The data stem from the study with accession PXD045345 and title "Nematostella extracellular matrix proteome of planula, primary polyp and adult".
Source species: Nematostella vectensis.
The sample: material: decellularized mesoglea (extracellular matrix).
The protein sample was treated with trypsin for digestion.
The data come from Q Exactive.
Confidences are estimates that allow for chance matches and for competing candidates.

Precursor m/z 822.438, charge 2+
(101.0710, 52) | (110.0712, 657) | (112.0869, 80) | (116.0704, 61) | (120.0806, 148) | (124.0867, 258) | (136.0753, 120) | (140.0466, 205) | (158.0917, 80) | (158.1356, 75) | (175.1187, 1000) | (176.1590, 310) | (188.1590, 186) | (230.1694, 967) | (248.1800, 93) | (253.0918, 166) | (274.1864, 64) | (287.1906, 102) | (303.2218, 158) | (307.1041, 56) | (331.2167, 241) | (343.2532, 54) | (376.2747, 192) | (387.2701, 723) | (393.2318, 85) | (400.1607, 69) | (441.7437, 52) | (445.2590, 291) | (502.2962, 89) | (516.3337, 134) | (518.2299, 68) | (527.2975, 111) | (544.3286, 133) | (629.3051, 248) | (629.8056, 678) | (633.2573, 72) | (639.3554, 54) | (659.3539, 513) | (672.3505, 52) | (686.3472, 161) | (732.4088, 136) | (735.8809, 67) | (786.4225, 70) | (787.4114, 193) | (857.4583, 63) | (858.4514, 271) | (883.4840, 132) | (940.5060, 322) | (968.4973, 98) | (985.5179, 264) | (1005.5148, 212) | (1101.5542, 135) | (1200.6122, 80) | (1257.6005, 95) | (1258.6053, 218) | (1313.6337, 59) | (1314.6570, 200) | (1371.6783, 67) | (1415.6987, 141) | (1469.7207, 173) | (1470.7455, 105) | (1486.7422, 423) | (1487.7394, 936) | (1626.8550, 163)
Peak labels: [(175.1187, "y1"), (230.1694, "tag ion"), (387.2701, "y3"), (110.0712, "immonium H"), (659.3539, "b4"), (445.2590, "b2"), (858.4514, "b6"), (985.5179, "y8"), (629.3051, "b9^2"), (331.2167, "b1"), (1005.5148, "b7"), (787.4114, "b5"), (253.0918, "int(HD)"), (303.2218, "a1"), (120.0806, "immonium F"), (516.3337, "a3"), (544.3286, "b3"), (527.2975, "b3-17"), (968.4973, "y8-17"), (1257.6005, "b9"), (502.2962, "y4"), (158.0917, "y1-17"), (112.0869, "immonium R-17"), (786.4225, "y6"), (400.1607, "int(FHD)"), (274.1864, "y2"), (857.4583, "y7"), (639.3554, "y5"), (101.0710, "immonium Q")]
Putative IDs: {"[TMT6plex]-TNVDQAFHDLVR": "very high, 99%"}
Formula: C69[13C]4H115N20[15N]O22 | Backbone bonds with an ion: 11 of 11 | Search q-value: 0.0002 | Source protein: Small monomeric GTPase (NEMVEDRAFT_v1g187679, A7SAS1) | Position in protein: 159-170 | Neutral mass: 1642.861 Da